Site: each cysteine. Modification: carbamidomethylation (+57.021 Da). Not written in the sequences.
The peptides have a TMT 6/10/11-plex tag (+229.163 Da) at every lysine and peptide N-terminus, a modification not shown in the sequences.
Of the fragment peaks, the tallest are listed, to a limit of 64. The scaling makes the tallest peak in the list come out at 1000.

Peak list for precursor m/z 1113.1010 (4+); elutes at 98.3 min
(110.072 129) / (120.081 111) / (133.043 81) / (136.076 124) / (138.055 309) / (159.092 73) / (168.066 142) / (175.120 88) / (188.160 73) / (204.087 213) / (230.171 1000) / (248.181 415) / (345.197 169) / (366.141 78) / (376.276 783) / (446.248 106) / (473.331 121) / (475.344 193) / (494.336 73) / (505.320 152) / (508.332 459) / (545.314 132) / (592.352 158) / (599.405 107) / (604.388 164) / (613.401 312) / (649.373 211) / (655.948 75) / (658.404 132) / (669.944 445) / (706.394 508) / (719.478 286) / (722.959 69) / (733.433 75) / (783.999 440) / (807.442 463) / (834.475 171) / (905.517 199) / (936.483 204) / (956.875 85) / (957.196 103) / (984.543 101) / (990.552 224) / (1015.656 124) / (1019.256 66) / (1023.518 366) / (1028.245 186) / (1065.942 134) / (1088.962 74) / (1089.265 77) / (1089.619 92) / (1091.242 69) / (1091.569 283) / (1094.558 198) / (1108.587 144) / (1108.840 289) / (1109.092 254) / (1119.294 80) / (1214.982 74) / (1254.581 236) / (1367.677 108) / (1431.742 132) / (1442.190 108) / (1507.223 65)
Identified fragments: 120.081 is immonium F; 133.043 is immonium C(cam); 230.171 is whole tag; 345.197 is b1; 376.276 is y1; 446.248 is b2; 505.320 is y2; 508.332 is b5 2+; 545.314 is b3; 592.352 is y3; 604.388 is b7-H2O 2+; 613.401 is b7 2+; 649.373 is y4; 658.404 is b4; 669.944 is b8 2+; 706.394 is y5; 719.478 is b9 2+; 783.999 is b10 2+; 807.442 is y6; 936.483 is y7; 956.875 is b21 3+; 990.552 is b22 3+; 1015.656 is b5; 1023.518 is y8; 1028.245 is b23 3+; 1065.942 is b24 3+; 1094.558 is y9; 1108.587 is precursor-H2O 4+; 1108.840 is precursor-NH3 4+; 1109.092 is precursor-NH3 4+ 13C; 1119.294 is b25 3+; 1214.982 is b28 3+; 1254.581 is y10; 1367.677 is y11; 1442.190 is y24 2+
Ranked matches:
1) DTVIKPLLVEPEGIEREETFNTLLCASETGGSEK | high
Calculated monoisotopic mass: 4448.3605 Da; Precursor mass error: +3.2 ppm; Matched intensity: 70%; Source protein: Pregnancy zone protein (LOC506828, F1MJK3); Protein positions: 912-945; Species: Bos taurus; Neutral mass: 4448.375 Da; Residues whose order the peaks leave open: P6-L7, P11-N21

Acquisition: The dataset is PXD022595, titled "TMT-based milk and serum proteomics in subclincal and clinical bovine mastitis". Source organism: Bos taurus. Protease used: trypsin. The data come from Q Exactive.